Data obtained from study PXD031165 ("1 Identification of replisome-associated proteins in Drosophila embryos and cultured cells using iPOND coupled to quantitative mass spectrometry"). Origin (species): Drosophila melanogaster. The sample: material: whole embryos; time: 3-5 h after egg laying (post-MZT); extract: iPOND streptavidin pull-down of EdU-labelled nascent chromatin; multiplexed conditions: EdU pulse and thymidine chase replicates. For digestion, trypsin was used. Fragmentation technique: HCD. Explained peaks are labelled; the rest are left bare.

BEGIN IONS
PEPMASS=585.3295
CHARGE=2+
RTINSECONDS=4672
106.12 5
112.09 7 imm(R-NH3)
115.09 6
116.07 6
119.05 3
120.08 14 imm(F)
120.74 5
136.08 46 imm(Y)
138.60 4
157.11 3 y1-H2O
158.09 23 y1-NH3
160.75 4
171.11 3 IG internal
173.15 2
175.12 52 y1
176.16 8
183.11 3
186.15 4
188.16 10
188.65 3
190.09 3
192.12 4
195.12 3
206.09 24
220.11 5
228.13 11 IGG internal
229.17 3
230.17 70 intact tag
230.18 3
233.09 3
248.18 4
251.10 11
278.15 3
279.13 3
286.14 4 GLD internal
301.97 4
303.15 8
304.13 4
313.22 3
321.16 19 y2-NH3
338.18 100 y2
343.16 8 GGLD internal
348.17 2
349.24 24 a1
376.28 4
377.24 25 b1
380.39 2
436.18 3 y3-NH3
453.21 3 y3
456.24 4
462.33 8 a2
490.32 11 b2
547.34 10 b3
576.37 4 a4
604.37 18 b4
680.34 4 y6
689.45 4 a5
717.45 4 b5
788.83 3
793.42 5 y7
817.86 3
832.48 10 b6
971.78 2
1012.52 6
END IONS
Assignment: (+229.16)-FIGGLDYR
Certainty: secure
Modified residues: a TMT 6/10/11-plex tag on the N-terminus
Molecular formula: C52[13C]4H85N12[15N]O14
Calculated mass: 1168.6443 Da
Mass error: +0.1 ppm
Intensity explained: 73%
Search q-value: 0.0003
Order taken from the database: none